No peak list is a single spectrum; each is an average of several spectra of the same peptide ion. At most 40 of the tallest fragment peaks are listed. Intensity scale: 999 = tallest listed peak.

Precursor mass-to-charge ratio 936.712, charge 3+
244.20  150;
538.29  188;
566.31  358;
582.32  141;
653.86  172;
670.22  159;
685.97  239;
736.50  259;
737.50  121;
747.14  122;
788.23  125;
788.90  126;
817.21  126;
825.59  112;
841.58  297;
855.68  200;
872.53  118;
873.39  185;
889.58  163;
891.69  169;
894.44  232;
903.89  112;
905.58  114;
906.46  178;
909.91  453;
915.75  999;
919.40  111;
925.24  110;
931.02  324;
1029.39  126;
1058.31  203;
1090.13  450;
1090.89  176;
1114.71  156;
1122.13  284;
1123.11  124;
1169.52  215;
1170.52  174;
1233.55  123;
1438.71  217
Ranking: {"NEGQHPNWSSDSVHGM(ox)SSASDNSM(ox)SK": 0.90}
Intensity explained: 31%
Bonds covered: 7 of 25
Stretches of unproven order: N1-E2, G3-H5, P6-V13, S17-D21, N22-K26
Assigned peaks:
244.20  150 b2+;
538.29  188 a5+;
566.31  358 b5+;
582.32  141 y5+;
653.86  172 none;
670.22  159 none;
685.97  239 y13++;
736.50  259 none;
737.50  121 none;
747.14  122 none;
788.23  125 b14++ or y22-H2O+++;
788.90  126 none;
817.21  126 b15++;
825.59  112 none;
841.58  297 none;
855.68  200 y8+ or y24+++;
872.53  118 none;
873.39  185 none;
889.58  163 none;
891.69  169 none;
894.44  232 none;
903.89  112 none;
905.58  114 none;
906.46  178 none;
909.91  453 none;
915.75  999 none;
919.40  111 none;
925.24  110 none;
931.02  324 precursor-H2O+++;
1029.39  126 y10+;
1058.31  203 none;
1090.13  450 none;
1090.89  176 none;
1114.71  156 none;
1122.13  284 y21++;
1123.11  124 none;
1169.52  215 none;
1170.52  174 none;
1233.55  123 y12+;
1438.71  217 b13+

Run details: The sample was obtained from Zea mays. Fragmentation mode: HCD. Fragment m/z values are accurate only to about 0.5.